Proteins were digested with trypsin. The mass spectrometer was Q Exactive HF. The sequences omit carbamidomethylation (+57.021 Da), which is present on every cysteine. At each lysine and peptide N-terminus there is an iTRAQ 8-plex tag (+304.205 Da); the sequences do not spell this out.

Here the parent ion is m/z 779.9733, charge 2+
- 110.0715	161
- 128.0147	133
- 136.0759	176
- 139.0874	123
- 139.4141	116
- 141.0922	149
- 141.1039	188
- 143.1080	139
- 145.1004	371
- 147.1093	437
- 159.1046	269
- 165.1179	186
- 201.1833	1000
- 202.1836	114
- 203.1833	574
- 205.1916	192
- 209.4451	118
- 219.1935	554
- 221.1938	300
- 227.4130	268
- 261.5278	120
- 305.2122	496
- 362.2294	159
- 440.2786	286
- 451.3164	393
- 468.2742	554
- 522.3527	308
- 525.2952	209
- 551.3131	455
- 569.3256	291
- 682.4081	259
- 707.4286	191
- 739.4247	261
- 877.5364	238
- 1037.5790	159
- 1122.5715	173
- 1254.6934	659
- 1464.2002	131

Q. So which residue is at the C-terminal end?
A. Lysine, K.

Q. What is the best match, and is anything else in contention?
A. YTIGLGQAK
Confidence: confident, 99%

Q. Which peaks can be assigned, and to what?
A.
136.08 → imm Y
305.21 → intact tag
440.28 → a(1)
451.32 → y(1)
468.27 → b(1)
522.35 → y(2)
551.31 → b(2)-18
569.33 → b(2)
682.41 → b(3)
707.43 → y(4)
739.42 → b(4)
877.54 → y(6)
1037.58 → b(7)

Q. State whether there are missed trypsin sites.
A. No, none.

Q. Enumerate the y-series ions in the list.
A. y1, y2, y4 and y6.

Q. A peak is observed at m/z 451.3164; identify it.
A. For m/z 451.3164, the assignment is y(1): the last residue (K), charge 1+.

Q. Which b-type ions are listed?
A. b1, b2, b3, b4 and b7.